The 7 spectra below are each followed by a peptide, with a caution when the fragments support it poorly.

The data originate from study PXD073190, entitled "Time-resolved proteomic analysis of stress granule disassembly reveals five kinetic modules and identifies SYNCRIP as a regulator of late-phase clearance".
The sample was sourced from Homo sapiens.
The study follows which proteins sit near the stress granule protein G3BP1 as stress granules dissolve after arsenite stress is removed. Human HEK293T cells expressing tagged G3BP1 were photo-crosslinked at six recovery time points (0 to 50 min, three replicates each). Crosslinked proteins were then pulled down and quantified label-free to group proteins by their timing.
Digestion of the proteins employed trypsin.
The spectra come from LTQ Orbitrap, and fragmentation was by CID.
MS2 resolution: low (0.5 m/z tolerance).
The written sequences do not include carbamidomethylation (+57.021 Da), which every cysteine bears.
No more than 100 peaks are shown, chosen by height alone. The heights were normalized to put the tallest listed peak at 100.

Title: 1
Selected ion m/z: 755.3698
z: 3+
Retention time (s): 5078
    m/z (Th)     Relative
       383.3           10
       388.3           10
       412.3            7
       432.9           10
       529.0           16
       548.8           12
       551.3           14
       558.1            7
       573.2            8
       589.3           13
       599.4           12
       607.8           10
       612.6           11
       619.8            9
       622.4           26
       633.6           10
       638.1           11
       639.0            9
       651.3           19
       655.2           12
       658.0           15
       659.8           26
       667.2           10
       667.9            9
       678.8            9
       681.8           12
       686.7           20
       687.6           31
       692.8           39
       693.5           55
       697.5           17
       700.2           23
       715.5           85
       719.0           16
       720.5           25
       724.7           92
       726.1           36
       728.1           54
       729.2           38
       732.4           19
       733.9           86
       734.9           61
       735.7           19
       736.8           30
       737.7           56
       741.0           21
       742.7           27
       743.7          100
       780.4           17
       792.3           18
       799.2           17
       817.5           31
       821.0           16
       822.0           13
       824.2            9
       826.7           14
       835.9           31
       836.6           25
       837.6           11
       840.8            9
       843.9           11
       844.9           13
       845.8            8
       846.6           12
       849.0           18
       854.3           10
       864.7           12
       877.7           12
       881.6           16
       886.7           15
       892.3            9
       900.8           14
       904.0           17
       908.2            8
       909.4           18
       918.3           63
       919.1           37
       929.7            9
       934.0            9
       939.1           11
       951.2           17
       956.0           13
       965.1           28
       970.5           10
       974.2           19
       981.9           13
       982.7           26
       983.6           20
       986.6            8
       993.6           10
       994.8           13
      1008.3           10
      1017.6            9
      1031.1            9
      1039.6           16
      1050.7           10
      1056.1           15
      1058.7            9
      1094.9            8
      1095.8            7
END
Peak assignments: y3 +LKK (388.3), y4 +Y (551.3), y5 +A (622.4), y7 +EL (864.7), y8 +E[Cation:Al] (1017.6), y12^2 (724.7), y14^2 +QI (844.9), y15^2 +M[Oxidation] (918.3), y17^2 +LE (1039.6), y17^3 (693.5), b7 (817.5), b16^2 (939.1), b17-H2O^2 (986.6)
Best match: ADLEM[Oxidation]QIESLTEELAYLKK, carrying an aluminium ion in place of three protons (+23.958 Da) at an undetermined site
Reliability: very likely
Could also be: nothing close
Protein: Keratin, type I cytoskeletal 10 (KRT10, P13645)

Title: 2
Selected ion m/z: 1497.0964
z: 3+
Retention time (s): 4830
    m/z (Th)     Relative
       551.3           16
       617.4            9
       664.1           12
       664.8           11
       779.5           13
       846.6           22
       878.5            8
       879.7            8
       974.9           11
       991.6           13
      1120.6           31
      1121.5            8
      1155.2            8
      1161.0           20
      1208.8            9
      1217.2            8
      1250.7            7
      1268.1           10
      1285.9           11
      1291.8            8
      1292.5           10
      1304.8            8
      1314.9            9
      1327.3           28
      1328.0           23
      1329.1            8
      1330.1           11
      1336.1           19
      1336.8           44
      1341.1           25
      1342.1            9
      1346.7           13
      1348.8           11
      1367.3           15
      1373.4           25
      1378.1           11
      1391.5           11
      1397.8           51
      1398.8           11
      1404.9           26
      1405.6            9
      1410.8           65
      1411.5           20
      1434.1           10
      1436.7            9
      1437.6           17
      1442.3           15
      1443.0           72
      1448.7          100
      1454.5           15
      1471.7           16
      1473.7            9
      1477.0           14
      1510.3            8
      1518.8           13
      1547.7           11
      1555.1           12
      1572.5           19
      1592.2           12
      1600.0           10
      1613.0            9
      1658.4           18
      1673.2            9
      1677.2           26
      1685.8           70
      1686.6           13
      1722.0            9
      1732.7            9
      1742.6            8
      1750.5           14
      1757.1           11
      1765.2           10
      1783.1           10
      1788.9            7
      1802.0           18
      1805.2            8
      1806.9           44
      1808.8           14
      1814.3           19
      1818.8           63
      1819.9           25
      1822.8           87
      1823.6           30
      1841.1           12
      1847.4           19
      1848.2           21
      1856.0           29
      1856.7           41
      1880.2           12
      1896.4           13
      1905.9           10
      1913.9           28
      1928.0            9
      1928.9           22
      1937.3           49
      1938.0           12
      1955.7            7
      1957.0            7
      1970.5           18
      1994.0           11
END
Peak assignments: y5 (617.4), y7 +ND (846.6), y12 (1346.7), y15 +NFN (1722.0), y16 +P (1818.8), y17 +H (1955.7), y25^2 (1397.8), y26^2 +F (1471.7), y28^2 +EQ (1600.0), y30^2 +GN (1685.8), y32^2 +LE (1806.9), y33^2 +V (1856.0), y34^2 +D (1913.9), y35^2 +I (1970.5), b5 (551.3), b7 +ID (779.5), b8 +V (878.5), b9 +L (991.6), b10 +E (1120.6), b16 (1808.8), b18 +NA (1994.0), b22^2 (1217.2), b23^2 +T (1268.1), b24^2 +H (1336.1), b28^2 (1572.5), b32^2 (1765.2), b33^2 +D (1822.8), b35^2 +ND (1937.3), b38^3 +IML (1410.8), b39^3 +I (1448.7), y16-NH3 (1802.0), y17-H2O (1938.0), b17-NH3 (1905.9), b12 or b35^3 (1291.8), b10+i (1121.5), y16+i (1819.9)
Best match: LGEHNIDVLEGNEQFINAAK[Methyl]IITHPNFNGNTLDNDIMLIK
Reliability: likely
Could also be: nothing close

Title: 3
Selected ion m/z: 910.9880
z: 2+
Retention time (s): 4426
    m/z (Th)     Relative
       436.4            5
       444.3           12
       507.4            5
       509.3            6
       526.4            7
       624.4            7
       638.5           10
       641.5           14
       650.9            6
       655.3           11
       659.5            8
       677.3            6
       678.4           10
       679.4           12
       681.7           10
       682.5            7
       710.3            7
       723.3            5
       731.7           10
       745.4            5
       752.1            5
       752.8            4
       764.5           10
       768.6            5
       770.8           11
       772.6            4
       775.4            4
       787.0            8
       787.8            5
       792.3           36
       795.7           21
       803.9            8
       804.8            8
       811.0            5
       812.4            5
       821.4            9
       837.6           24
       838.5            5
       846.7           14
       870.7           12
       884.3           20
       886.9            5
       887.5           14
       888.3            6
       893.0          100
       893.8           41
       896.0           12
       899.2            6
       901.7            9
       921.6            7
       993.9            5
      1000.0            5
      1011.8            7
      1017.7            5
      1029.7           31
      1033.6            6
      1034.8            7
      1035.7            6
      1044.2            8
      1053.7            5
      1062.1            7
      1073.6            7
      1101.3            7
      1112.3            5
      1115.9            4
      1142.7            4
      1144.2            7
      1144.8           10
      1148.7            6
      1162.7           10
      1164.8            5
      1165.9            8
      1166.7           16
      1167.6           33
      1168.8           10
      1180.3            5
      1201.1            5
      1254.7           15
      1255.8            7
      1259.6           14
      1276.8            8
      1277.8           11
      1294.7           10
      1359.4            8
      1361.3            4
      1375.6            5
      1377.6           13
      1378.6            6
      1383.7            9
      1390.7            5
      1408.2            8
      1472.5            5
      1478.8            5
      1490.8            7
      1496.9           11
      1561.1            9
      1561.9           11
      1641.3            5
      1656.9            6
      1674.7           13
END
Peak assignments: y4 (444.3), y6 +SQ (659.5), y9 +E[Cation:Al]LQ (1053.7), y10 +I (1166.7), b5 (526.4), b6 +E (655.3), b7 +I (768.6), b8 +E[Cation:Al] (921.6), b10 +LQ (1162.7), b12 +SQ (1377.6), b13 +L (1490.8), b14 +A (1561.9), b15 +L (1674.7), y6-H2O (641.5), y10-H2O (1148.7), y12-H2O (1390.7), b5-NH3 (509.3), b6-NH3 (638.5), b15-H2O (1656.9), b12+i (1378.6)
Best match: NVQALEIELQSQLALK + an aluminium ion in place of three protons (+23.958 Da) (site open)
Reliability: very likely
Could also be: nothing close
Protein: Keratin, type I cytoskeletal 10 (KRT10, P13645)

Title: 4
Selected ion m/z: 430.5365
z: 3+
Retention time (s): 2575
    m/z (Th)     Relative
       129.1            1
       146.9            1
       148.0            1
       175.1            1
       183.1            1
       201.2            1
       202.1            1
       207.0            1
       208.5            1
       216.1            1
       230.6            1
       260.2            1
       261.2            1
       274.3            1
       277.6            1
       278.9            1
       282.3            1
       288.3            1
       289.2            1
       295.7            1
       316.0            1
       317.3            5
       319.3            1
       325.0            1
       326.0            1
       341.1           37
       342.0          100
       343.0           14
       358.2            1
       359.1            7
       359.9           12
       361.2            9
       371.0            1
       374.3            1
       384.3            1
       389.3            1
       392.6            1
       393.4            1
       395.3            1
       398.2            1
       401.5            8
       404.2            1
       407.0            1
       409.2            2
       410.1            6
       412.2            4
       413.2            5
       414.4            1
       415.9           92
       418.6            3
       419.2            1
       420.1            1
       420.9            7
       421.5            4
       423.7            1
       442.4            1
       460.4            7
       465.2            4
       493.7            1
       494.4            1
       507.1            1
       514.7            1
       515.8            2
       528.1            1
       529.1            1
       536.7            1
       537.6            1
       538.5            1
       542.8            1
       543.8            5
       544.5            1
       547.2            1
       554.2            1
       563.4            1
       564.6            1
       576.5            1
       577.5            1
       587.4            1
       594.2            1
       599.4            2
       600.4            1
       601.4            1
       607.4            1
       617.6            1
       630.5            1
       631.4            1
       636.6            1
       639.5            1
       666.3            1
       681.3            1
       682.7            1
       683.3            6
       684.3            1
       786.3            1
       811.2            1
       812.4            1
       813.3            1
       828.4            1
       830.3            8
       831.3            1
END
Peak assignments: y3 +TIK (361.2), y4 +V (460.4), b6 (683.3), b6^2 (342.0), b7 +F (830.3), b7^2 (415.9), b8^2 +V (465.2), b6+i (684.3), b7+i (831.3)
Best match: TNAENEFVTIK + an aluminium ion in place of three protons (+23.958 Da) (site open)
Reliability: very likely
Could also be: nothing close
Protein: Keratin, type II cytoskeletal 1 (KRT1, P04264)

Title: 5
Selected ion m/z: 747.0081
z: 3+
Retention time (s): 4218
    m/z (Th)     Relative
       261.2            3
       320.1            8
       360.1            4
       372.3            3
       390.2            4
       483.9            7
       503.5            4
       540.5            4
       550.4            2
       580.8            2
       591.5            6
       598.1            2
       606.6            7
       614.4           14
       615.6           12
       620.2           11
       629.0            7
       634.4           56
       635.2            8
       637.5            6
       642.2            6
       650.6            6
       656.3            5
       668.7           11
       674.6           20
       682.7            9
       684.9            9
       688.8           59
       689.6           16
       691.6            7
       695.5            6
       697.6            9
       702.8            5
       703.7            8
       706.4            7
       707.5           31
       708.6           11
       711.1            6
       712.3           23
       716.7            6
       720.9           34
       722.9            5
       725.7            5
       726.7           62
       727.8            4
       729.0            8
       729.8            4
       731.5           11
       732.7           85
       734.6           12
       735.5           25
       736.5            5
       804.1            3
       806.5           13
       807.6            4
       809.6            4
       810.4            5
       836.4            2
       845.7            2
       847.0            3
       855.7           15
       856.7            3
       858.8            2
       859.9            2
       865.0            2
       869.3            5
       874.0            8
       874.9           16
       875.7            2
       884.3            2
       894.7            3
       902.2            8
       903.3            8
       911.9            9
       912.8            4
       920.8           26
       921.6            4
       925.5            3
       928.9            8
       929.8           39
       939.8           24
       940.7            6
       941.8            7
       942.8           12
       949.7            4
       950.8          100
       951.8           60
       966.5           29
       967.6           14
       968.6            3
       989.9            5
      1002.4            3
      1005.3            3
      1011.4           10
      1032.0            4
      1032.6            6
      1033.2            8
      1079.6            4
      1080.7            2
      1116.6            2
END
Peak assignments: nothing assigned
Best match: no peptide assigned

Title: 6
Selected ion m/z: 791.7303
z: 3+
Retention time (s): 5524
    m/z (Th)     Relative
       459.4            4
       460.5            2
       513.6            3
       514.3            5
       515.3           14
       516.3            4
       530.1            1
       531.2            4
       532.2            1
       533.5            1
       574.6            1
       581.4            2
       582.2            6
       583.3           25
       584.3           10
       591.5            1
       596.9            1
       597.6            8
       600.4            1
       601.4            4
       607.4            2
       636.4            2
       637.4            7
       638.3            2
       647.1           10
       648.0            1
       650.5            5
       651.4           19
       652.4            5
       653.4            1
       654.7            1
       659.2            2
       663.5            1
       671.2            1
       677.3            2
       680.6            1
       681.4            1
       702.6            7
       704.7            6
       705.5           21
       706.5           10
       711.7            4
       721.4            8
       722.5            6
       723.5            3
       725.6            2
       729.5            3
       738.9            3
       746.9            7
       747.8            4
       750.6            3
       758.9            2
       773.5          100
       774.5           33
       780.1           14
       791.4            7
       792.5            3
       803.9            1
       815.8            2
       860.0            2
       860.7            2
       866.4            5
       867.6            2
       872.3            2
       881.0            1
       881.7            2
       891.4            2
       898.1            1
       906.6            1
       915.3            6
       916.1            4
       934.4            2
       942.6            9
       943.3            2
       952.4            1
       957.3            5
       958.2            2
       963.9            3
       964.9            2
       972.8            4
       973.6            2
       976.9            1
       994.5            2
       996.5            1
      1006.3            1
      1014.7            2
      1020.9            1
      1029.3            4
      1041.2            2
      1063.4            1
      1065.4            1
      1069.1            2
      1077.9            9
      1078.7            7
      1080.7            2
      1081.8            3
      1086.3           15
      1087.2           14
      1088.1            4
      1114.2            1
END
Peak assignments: nothing assigned
Best match: no confident match

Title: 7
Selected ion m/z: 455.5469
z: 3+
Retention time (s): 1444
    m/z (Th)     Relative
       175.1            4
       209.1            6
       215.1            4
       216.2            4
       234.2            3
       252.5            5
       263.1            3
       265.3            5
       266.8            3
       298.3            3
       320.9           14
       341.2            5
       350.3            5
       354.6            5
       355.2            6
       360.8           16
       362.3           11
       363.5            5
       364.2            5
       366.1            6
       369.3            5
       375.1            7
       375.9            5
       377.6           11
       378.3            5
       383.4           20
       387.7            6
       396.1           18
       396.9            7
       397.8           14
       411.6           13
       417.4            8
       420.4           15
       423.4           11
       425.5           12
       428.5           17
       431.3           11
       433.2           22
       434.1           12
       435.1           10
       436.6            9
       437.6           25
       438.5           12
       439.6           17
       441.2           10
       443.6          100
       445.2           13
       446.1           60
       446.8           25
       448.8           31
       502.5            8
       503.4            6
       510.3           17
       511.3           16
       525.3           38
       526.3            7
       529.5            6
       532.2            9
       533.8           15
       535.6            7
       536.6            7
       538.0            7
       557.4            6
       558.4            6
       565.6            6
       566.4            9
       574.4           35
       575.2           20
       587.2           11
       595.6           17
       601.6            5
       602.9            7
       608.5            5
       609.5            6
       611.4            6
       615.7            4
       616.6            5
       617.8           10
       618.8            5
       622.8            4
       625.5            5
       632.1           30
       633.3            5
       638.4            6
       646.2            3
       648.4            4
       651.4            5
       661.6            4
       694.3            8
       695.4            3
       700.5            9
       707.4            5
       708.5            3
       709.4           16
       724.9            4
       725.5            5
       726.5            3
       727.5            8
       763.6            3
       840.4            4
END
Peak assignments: y2 +SK (234.2), y3 +Q (362.3), y4 +Y (525.3), y5 +L (638.4), y6 +S (725.5), y7^2 +E[Cation:Al] (439.6), b6^2 (320.9), b8 +SL (840.4), b10^2 or y10-H2O^2 (566.4), y4+i (526.3)
Best match: SKAEAESLYQSK with an aluminium ion in place of three protons (+23.958 Da); the site is not settled
Reliability: very likely
Could also be: nothing close
Protein: Keratin, type II cytoskeletal 1 (KRT1, P04264)